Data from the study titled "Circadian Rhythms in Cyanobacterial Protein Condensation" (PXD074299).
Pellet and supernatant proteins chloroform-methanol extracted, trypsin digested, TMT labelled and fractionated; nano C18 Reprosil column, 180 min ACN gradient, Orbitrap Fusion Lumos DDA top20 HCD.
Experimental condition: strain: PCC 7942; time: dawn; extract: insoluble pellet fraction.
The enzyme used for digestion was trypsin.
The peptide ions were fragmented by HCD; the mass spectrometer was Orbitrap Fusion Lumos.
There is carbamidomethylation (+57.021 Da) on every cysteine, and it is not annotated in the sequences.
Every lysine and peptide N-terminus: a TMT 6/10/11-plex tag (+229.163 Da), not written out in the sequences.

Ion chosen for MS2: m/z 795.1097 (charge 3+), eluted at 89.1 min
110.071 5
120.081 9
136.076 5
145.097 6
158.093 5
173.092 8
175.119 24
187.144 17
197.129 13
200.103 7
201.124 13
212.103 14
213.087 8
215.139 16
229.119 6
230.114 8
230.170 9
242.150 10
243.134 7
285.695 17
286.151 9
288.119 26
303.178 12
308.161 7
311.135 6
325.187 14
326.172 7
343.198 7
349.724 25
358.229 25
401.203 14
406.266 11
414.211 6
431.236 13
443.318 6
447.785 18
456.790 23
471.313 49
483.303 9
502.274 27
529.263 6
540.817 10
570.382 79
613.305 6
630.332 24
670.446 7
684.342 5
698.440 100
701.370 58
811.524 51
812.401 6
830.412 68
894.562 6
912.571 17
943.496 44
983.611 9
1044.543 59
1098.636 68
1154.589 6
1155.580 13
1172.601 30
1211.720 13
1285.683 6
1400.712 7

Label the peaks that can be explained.
int. TA-CO at 145.10 | y1-NH3 at 158.09 | int. TA at 173.09 | y1 at 175.12 | int. LT-CO at 187.14 | int. LT-H2O at 197.13 | int. AQ at 200.10 | int. DL-CO at 201.12 | int. QT-H2O at 212.10 | int. LT at 215.14 | int. DL at 229.12 | int. QT at 230.11 | whole tag at 230.17 | int. QL at 242.15 | int. LE at 243.13 | y2-NH3 at 286.15 | int. TAD at 288.12 | y2 at 303.18 | int. QLT-H2O at 325.19 | int. QLT at 343.20 | b1 at 358.23 | int. LTAD at 401.20 | y3-NH3 at 414.21 | y3 at 431.24 | a2 at 443.32 | b2 at 471.31 | y4 at 502.27 | b3 at 570.38 | y5-NH3 at 613.31 | y5 at 630.33 | a4 at 670.45 | y6-NH3 at 684.34 | b4 at 698.44 | y6 at 701.37 | b5 at 811.52 | y7-H2O at 812.40 | y7 at 830.41 | b6-H2O at 894.56 | b6 at 912.57 | y8 at 943.50 | b7 at 983.61 | y9 at 1044.54 | b8 at 1098.64 | y10-H2O at 1154.59 | y10-NH3 at 1155.58 | y10 at 1172.60 | b9 at 1211.72 | y11 at 1285.68 | y12 at 1400.71

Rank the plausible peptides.
QIVQLTADLQTLEAQAQQR
Est. probability: 0.99
Other candidates: none in contention